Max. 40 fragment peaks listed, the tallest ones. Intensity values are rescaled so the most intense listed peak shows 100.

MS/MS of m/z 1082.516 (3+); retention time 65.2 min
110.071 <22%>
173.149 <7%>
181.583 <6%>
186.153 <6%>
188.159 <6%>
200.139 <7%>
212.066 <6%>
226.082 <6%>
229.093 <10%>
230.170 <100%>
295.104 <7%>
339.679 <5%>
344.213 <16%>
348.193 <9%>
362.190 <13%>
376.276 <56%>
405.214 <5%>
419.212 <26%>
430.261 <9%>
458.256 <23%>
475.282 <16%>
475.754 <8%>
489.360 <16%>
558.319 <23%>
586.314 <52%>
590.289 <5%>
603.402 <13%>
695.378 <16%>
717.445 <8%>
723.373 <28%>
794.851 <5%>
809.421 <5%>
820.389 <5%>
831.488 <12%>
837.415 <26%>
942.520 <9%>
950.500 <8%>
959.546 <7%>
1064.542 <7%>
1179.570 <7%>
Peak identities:
110.071: Imm-H
229.093: internal-NN
230.170: tag ion
344.213: b(1)
362.190: b(4)++
376.276: y(1)
419.212: b(5)++
430.261: a(2)
458.256: b(2)
475.754: b(6)++
489.360: y(2)
558.319: a(3)
586.314: b(3)
590.289: b(8)++
603.402: y(3)
695.378: a(4)
717.445: y(4)
723.373: b(4)
809.421: a(5)
820.389: b(5)-NH3
831.488: y(5)
837.415: b(5)
942.520: y(6)-NH3
950.500: b(6)
959.546: y(6)
1064.542: b(7)
1179.570: b(8)
Peptide call: (+229.16)-NNQHNLNDNES(+79.97)NLENNIQNNNIK(+229.16) (prob. 0.99)
PTMs: a TMT 6/10/11-plex tag on the N-terminus, phosphorylation on S11 and a TMT 6/10/11-plex tag on K23
Calculated monoisotopic mass: 3244.5264 Da
Share of listed intensity explained: 85%
Bond coverage: 14 of 22
Taxon: Plasmodium falciparum
Measured neutral mass: 3244.526 Da

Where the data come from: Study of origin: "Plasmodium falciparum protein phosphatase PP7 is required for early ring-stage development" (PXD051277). Source organism: Plasmodium falciparum 3D7. Experimental condition: strain: 3D7 DiCre PP7-HA:loxP; material: schizonts (saponin-lysed parasite pellet); medium: RPMI 1640 with Albumax II in human erythrocytes; extract: SMOAC phosphopeptide enrichment, basic reversed-phase fractionation; tmt channels: vehicle (DMSO) vs rapamycin-induced PP7 disruption, 5 each; fraction: fraction 4. Digestion was done with trypsin. Spectra from Orbitrap Eclipse, fragmentation method HCD.